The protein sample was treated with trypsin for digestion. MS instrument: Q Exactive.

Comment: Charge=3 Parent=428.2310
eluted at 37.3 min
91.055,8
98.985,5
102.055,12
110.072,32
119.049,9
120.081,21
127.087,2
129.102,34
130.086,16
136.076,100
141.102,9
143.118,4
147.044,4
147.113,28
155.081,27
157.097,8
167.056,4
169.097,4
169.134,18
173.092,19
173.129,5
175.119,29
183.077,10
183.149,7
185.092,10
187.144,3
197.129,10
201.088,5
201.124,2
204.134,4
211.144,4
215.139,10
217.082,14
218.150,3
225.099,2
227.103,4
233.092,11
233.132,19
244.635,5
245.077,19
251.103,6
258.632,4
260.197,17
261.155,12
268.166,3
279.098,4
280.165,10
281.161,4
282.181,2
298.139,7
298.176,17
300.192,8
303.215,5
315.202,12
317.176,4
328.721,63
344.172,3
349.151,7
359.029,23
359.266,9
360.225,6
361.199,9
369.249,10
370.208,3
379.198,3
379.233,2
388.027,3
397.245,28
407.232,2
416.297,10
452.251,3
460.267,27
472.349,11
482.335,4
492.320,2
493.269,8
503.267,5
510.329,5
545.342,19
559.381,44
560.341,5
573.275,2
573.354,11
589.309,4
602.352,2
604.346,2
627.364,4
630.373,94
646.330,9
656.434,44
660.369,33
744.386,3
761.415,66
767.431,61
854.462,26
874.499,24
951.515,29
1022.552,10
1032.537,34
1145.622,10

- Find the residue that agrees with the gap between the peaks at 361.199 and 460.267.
  The distance between the peaks is 99.068, which fits the residue mass of valine (V), 99.068.

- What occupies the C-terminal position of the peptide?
  Arginine, symbol R.

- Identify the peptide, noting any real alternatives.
  M[Oxidation]IAPSHGIVWR - 0.99

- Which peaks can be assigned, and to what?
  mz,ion
110.072,immonium H
175.119,y1
197.129,b2-CH4SO
233.132,a2
268.166,b3-CH4SO
282.181,internal-IAP
344.172,y2-NH3
361.199,y2
452.251,b5-CH4SO
460.267,y3
503.267,y9-NH3²⁺
573.354,y4
589.309,b6-CH4SO
630.373,y5
646.330,b7-CH4SO
767.431,y6
854.462,y7
951.515,y8
1022.552,y9
Probably mixed in: EAPSLVIK (2+, m/z 428.76): y1 147.113, b2 201.088, y2 260.197, b3 298.139, y3 359.266, y4 472.349, y5 559.381, y6 656.434